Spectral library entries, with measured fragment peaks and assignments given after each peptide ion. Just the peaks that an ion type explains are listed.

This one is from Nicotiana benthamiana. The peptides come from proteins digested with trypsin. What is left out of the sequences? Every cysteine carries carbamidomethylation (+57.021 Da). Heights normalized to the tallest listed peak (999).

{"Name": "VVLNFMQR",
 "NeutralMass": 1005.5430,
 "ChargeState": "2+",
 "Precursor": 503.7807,
 "mass": [228.133, 564.253, 573.336, 581.285, 678.295, 695.326, 791.383, 808.416, 890.468, 907.482],
 "RelativeIntensity": [114, 90, 90, 95, 178, 999, 166, 732, 80, 259],
 "label": ["LN internal", "y4-17", "b5", "y4", "y5-17", "y5", "y6-17", "y6", "y7-17", "y7"]}
Probability: 0.99

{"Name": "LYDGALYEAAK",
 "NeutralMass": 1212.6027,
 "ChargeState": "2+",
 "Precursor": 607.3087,
 "mass": [249.156, 392.176, 520.244, 581.293, 694.377, 765.413, 822.431, 937.463, 1100.509],
 "RelativeIntensity": [136, 55, 89, 210, 92, 42, 140, 999, 65],
 "label": ["a2", "b3", "b5", "y5", "y6", "y7", "y8", "y9", "y10"]}
Probability: 0.99

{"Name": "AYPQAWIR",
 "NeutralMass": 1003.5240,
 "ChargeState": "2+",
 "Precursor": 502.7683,
 "mass": [297.157, 385.716, 457.255, 474.285, 483.234, 545.315, 656.345, 673.382, 770.432],
 "RelativeIntensity": [63, 327, 71, 16, 105, 730, 140, 421, 999],
 "label": ["PQA internal", "y6(2+)", "y3-17", "y3", "PQAW internal", "y4", "y5-17", "y5", "y6"]}
Probability: 0.99

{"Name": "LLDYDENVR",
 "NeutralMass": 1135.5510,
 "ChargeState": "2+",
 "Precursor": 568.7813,
 "mass": [342.205, 388.228, 517.265, 560.267, 615.274, 632.302, 795.356, 910.386, 1023.475],
 "RelativeIntensity": [28, 16, 50, 28, 21, 69, 133, 999, 245],
 "label": ["b3", "y3", "y4", "parent-17(2+)", "y5-17", "y5", "y6", "y7", "y8"]}
Probability: 0.99

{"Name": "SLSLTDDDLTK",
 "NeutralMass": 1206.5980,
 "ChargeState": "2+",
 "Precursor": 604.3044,
 "mass": [401.242, 476.272, 551.783, 560.785, 706.320, 807.374, 920.451, 1007.500],
 "RelativeIntensity": [66, 95, 95, 193, 127, 999, 584, 799],
 "label": ["b4", "y4", "y10-18(2+)", "y10(2+)", "y6", "y7", "y8", "y9"]}
Probability: 0.99